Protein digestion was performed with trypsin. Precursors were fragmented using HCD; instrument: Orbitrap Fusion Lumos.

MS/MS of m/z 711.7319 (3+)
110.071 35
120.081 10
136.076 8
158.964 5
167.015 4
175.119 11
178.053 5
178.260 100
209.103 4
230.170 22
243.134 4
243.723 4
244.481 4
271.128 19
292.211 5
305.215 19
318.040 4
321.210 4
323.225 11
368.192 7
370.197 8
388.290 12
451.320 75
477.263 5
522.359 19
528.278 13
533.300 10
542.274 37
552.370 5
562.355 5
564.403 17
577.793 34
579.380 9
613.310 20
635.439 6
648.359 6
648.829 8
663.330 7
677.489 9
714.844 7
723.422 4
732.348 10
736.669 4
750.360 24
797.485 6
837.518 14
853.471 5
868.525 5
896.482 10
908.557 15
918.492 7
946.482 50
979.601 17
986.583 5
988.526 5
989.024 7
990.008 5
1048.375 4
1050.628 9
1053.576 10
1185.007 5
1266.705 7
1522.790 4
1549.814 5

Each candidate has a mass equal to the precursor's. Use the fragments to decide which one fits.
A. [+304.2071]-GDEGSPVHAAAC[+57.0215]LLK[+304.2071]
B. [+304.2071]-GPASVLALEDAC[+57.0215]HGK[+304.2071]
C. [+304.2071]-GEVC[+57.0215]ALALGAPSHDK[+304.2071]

A ([+304.2071]-GDEGSPVHAAAC[+57.0215]LLK[+304.2071]). Ion matches (b and y): 15 for A, 1 for B and 1 for C.

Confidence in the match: high
Explained peaks:
imm. H: 110.07
int(HA): 209.10
whole tag: 305.22
y1: 451.32
b2: 477.26
b8^2: 542.27
y2: 564.40
b9^2: 577.79
b10^2: 613.31
b11^2: 648.83
b4: 663.33
y3: 677.49
b5-18: 732.35
b5: 750.36
y4: 837.52
y5: 908.56
a7: 918.49
b7: 946.48
y6: 979.60
y7: 1050.63